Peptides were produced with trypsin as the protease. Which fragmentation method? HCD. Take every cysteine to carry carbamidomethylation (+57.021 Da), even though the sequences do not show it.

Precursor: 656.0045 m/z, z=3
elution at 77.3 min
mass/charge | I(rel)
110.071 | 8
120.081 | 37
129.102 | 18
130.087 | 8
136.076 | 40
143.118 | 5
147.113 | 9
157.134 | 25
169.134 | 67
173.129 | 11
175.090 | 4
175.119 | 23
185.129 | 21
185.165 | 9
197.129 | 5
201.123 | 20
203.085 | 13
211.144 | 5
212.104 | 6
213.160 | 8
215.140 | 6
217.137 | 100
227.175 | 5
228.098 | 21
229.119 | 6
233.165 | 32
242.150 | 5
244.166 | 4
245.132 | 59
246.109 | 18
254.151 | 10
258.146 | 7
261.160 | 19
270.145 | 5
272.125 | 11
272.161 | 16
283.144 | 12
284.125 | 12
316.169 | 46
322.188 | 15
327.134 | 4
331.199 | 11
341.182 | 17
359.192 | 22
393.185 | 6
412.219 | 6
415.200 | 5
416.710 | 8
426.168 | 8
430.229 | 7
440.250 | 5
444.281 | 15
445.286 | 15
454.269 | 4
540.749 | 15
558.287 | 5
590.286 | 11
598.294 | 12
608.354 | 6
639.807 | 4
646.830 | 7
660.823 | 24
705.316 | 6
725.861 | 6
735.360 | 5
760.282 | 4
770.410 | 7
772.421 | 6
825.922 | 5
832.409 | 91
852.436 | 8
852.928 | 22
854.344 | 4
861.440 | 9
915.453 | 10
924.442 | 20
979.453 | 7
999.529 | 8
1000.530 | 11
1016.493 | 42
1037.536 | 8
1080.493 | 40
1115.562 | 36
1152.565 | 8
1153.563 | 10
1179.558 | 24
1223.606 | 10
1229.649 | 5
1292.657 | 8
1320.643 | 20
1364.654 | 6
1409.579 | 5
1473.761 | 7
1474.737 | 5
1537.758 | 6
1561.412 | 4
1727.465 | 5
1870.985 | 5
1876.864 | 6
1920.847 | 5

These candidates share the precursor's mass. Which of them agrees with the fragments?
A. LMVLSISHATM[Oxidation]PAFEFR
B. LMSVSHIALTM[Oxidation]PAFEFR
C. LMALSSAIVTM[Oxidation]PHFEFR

Candidate C.

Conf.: 99%
Peak annotations:
a2	217.137
y6	832.409
b2	245.132
b3	316.169
y8-CH4SO	1016.493
y8	1080.493
imm(F)	120.081
y9-CH4SO	1115.562
y9	1179.558
y1	175.119
ALSS internal	359.192
y15-NH3++	852.928
SSA-H2O internal	228.098
SSA internal	246.109
ALS internal	272.161
y2	322.188
y8++	540.749
y4	598.294
y9++	590.286
y7-CH4SO	915.453
ALS-H2O internal	254.151
y15++	861.440
imm(H)	110.071
y10	1292.657
y15-H2O++	852.436
y6++	416.710
y7	979.453
y10++	646.830
y12++	725.861
y13	1537.758
y14++	825.922
y5	735.360
y9-CH4SO++	558.287